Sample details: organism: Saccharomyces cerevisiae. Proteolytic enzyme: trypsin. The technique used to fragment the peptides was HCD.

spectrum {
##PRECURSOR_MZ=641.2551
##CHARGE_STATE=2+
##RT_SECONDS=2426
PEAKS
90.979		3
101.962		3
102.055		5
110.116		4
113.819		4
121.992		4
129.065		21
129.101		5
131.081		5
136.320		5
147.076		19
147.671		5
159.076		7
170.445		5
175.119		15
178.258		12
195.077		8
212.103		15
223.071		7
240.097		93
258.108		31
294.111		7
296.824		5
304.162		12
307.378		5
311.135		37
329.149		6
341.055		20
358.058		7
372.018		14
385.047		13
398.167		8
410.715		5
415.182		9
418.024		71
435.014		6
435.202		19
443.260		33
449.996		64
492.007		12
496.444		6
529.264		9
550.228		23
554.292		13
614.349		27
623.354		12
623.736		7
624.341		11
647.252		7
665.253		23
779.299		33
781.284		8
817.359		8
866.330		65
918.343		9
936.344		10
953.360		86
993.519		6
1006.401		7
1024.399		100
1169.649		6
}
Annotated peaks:
102.06 a1
131.08 int(AS-CO)
159.08 int(AS)
175.12 y1
240.10 b2-H2O
258.11 b2
304.16 y2
311.14 b3-H2O
329.15 b3
398.17 b4-H2O
435.20 y3
550.23 y4
665.25 y5
779.30 y6
866.33 y7
936.34 y8-NH3
953.36 y8
1024.40 y9
Possible sequences:
1. EQASSNDDMER [0.99]
Formula: C47H76N16O24S
Calculated monoisotopic mass: 1280.4939 Da
Precursor error: +1.4 ppm
Bonds covered: 9 of 10
Observed mass: 1280.496 Da